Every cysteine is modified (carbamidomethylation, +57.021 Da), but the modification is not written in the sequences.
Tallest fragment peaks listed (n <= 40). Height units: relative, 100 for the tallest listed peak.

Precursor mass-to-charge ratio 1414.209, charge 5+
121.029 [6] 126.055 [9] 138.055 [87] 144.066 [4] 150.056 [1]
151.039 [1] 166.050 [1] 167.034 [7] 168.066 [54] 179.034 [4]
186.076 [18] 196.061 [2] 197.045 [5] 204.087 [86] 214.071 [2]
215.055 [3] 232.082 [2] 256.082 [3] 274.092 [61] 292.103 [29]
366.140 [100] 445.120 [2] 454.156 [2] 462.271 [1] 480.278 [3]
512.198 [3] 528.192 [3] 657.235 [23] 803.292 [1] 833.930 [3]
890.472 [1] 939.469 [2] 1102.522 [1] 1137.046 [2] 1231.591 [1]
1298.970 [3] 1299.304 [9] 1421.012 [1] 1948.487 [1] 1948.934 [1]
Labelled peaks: none made
Likeliest peptide: none found

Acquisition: Material from Homo sapiens was analysed. Conditions of this sample: material: blood plasma; clinical group: intubated premature infant with lung injury. Digestion of the proteins employed trypsin. Fragmentation was carried out by HCD, with Q Exactive as the instrument.